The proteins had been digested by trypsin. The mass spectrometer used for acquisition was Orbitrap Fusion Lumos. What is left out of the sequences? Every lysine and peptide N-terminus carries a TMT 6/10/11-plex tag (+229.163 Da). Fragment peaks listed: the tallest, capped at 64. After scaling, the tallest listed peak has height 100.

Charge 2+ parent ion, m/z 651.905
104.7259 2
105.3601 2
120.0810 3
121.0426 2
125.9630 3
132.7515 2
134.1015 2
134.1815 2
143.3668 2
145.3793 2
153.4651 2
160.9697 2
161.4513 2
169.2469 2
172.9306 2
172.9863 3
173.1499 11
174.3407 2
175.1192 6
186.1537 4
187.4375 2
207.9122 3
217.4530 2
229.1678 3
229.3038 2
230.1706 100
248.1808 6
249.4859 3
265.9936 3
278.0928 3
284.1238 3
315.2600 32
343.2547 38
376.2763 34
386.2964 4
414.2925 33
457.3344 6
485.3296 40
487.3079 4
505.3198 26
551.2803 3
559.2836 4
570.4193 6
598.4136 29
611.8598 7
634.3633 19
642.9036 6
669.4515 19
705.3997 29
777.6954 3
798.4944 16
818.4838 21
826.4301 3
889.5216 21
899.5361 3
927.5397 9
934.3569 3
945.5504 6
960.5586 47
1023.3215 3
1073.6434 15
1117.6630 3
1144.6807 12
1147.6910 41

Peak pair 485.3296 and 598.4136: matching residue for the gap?
Peak-to-peak difference 113.0840; matches leucine or isoleucine (L/I), residue mass 113.0841.

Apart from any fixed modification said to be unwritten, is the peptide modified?
No, none.

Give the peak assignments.
230.1706 → cleaved tag
960.5586 → y7
485.3296 → b3
343.2547 → b1
376.2763 → y1
414.2925 → b2
315.2600 → a1
705.3997 → y4
598.4136 → b4
505.3198 → y2
818.4838 → y5
889.5216 → y6
634.3633 → y3
669.4515 → b5
798.4944 → b6
927.5397 → b7
570.4193 → a4
457.3344 → a3
642.9036 → parent-H2O^2
487.3079 → y2-H2O
386.2964 → a2
899.5361 → a7

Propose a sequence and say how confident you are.
1. IAALAEEK, 0.99

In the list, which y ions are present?
y1, y2, y3, y4, y5, y6 and y7.

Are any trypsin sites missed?
Missed sites: 0.